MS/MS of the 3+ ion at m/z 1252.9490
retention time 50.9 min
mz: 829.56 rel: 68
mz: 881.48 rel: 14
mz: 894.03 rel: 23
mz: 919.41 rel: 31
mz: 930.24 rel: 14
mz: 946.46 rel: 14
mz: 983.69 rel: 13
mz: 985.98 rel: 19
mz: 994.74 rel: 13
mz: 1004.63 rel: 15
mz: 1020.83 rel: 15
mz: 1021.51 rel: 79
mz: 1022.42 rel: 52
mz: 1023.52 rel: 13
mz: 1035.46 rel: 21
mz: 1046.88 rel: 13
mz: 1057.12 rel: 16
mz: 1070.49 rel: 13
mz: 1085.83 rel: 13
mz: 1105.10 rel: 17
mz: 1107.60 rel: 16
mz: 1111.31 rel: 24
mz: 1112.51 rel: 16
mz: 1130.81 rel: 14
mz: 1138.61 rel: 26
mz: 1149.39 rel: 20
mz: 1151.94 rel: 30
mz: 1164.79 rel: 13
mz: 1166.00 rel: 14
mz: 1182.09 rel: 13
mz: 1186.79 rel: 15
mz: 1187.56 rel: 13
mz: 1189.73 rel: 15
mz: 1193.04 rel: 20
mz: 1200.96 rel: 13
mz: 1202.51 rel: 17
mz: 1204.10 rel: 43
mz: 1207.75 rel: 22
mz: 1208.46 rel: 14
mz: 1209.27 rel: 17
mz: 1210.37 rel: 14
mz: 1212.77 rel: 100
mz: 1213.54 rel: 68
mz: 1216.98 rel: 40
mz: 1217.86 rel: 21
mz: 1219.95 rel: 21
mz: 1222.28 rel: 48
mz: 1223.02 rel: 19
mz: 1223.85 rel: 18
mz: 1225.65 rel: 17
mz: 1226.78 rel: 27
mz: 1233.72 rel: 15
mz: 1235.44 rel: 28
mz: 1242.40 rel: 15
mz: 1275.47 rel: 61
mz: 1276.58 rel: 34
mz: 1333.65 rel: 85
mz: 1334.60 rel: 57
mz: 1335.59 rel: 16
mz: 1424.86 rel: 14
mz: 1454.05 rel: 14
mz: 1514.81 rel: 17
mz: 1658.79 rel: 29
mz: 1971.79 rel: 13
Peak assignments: 1021.51 y8, 1149.39 y9 +Q, 1333.65 y11 +PS, 829.56 y14^2 +PQV, 894.03 y15^2 +E, 1193.04 y20^2, 1275.47 b12, 985.98 b18^2, 1212.77 b22^2, 1022.42 y8 iso1, 1276.58 b12 iso1, 1334.60 y11 iso1
Plausible peptides:
1. (pyro)-QAQTQTSPEHLAPQQDQVEPQVPSQPPWQLQPR, high
Modifications: cyclisation to pyroglutamate on the N-terminus; Precursor mass error: -1.1 ppm; Intensity explained: 38%; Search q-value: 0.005; Protein: CDKN1A interacting zinc finger protein 1 (Ciz1, Q8VEH2); Residues: 325-357; Precursor neutral mass: 3755.825 Da

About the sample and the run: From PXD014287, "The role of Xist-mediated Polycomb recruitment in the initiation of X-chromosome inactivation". The material is from Mus musculus. Sample conditions: strain: male embryonic stem cells, Xist-TetOP; material: differentiating embryonic stem cells; treatment: doxycycline (Xist induction); dose: 1.5 µg/ml; time: day 3 of differentiation; medium: LIF withdrawal differentiation medium (DMEM, 10% FBS); extract: Xist ChIRP pull-down, SDS-PAGE separated. enzyme=trypsin. Source instrument: LTQ Orbitrap Velos. Fragment masses are of low resolution, good to about 0.5 m/z.